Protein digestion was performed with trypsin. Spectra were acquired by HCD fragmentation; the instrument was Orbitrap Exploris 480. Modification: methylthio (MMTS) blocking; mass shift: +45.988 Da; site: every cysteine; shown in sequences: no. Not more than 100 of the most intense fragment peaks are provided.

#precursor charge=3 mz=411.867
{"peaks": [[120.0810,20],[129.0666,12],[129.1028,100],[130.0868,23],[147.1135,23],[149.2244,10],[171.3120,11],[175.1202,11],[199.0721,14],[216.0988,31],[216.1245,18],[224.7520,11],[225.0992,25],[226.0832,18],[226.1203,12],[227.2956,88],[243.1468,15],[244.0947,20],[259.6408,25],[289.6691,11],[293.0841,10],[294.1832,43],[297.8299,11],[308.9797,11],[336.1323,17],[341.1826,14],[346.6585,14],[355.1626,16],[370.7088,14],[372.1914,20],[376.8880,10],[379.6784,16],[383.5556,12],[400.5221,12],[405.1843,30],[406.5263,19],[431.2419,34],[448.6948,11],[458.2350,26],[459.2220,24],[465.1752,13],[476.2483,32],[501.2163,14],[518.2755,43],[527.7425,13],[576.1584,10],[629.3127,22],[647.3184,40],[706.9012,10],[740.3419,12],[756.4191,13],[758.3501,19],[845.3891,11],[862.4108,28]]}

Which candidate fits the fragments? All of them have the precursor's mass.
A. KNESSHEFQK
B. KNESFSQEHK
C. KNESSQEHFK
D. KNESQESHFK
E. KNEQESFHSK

D - KNESQESHFK. How many b and y ions does each candidate match? 5 for A, 5 for B, 8 for C, 11 for D and 6 for E.

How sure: 99%
Ions assigned:
  120.08 imm(F)
  129.10 y1-H2O
  130.09 y1-NH3
  147.11 y1
  216.12 y3++
  226.12 b2-NH3
  243.15 b2
  259.64 y4++
  294.18 y2
  355.16 b3-NH3
  372.19 b3
  379.68 y6-NH3++
  431.24 y3
  459.22 b4
  518.28 y4
  629.31 y5-H2O
  647.32 y5
  758.35 y6-NH3
  845.39 y7-NH3
  862.41 y7